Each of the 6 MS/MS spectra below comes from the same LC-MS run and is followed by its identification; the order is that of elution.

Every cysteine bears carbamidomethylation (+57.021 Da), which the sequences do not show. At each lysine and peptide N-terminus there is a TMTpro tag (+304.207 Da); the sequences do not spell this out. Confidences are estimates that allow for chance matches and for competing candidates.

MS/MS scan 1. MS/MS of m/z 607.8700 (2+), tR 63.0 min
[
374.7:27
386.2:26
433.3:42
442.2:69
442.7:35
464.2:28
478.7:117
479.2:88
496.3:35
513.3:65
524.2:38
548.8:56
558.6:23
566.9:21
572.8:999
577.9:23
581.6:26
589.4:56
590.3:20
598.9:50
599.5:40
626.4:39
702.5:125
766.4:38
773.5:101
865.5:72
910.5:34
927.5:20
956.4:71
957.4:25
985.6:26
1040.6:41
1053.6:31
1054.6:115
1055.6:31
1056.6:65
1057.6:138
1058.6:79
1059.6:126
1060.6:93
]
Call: HFLPQLR (99%)
Neutral mass: 1213.725 Da
Explained peaks:
442.2,b1
496.3,y4-NH3
513.3,y4
589.4,b2
590.3,b2 M+1
598.9,precursor-H2O^2
626.4,y5
702.5,b3
773.5,y6
910.5,b5-NH3
927.5,b5
1040.6,b6

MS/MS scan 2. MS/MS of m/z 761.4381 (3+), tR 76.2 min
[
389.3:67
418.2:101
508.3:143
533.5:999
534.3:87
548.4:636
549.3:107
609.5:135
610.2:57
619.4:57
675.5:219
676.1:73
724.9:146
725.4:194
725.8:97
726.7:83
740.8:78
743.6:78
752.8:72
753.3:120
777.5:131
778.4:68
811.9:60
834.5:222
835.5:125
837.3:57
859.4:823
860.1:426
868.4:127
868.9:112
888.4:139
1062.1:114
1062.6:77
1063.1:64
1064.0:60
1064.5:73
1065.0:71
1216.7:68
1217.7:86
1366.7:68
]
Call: VDRFEDGLIVGPATGK (90%)
Neutral mass: 2281.292 Da
Explained peaks:
389.3,y5^2
418.2,y6^2
508.3,y2
609.5,y3
675.5,b3 or b9^2
725.4,b10^2
753.3,b11^2
777.5,y5
778.4,y5 M+1
834.5,y6
835.5,y6 M+1
837.3,b13^2
888.4,b14^2
1216.7,y10

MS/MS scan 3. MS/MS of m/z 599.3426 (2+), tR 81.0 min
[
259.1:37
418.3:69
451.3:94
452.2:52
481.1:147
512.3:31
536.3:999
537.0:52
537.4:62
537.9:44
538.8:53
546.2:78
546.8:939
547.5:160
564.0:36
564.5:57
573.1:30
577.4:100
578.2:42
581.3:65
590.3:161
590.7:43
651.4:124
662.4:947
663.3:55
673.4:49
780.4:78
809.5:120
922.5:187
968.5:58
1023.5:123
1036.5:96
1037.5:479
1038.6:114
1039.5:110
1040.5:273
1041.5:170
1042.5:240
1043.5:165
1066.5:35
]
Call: LEDFLTR (99%)
Neutral mass: 1196.671 Da
Explained peaks:
259.1,y2-NH3
418.3,b1
536.3,y4
547.5,b2
590.3,precursor-H2O^2
651.4,y5
662.4,b3
663.3,b3 M+1
780.4,y6
809.5,b4
922.5,b5
1023.5,b6

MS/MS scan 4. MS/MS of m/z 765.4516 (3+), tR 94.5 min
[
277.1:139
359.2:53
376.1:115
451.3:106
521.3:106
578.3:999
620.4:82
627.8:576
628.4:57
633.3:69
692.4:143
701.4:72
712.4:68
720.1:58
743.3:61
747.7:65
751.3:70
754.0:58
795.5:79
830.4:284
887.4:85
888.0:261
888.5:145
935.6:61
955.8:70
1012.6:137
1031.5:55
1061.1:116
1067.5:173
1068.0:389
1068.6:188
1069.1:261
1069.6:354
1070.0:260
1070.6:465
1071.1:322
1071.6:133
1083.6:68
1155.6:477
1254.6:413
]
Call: TDVPLAELAERPLISLPR (90%)
Neutral mass: 2293.333 Da
Explained peaks:
359.2,b4^2
451.3,b6^2
521.3,b2
620.4,b3
633.3,y11^2
795.5,y7
830.4,b5
888.0,y16^2
955.8,b15^2
1012.6,b7-H2O or b16^2
1061.1,b17^2

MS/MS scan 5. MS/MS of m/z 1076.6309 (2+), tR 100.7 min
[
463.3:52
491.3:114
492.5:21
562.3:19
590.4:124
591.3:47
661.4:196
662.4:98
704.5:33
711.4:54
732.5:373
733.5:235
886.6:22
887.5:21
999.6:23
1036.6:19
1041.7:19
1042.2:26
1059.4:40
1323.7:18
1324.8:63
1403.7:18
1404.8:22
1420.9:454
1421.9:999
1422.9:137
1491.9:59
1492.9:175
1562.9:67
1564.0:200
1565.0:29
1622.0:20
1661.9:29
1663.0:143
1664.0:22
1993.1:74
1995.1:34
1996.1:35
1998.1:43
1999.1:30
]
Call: WVAAPPGVALGALLTQQR (90%)
Neutral mass: 2151.247 Da
Explained peaks:
463.3,a1
491.3,b1
562.3,a2
590.4,b2
591.3,b2 M+1
661.4,b3
662.4,b3 M+1
704.5,a4
732.5,b4
886.6,y8
999.6,y9
1420.9,y14
1491.9,y15
1562.9,y16
1661.9,y17

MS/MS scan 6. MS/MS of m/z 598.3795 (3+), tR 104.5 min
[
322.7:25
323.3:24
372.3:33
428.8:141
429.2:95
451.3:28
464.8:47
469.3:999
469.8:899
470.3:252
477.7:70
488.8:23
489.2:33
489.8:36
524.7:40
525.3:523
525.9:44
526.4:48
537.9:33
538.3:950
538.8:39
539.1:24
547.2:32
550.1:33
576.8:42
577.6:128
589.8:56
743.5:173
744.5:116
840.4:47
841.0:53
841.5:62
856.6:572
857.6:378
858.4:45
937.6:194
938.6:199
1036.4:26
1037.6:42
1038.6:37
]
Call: ELPVIPPVLSGLVR (90%)
Neutral mass: 1792.117 Da
Explained peaks:
428.8,b5^2
469.3,y9^2
743.5,b4 or y7
840.4,y8
856.6,b5
857.6,b5 M+1
937.6,y9

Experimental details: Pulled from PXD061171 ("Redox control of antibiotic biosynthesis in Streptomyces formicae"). The specimen is from Streptomyces formicae. Conditions of this sample: material: whole-cell biomass; medium: SFM agar; time: 5 days growth. The digest was prepared with trypsin. MS instrument: Orbitrap Eclipse | fragmentation: CID. Fragment tolerance: 0.5 m/z.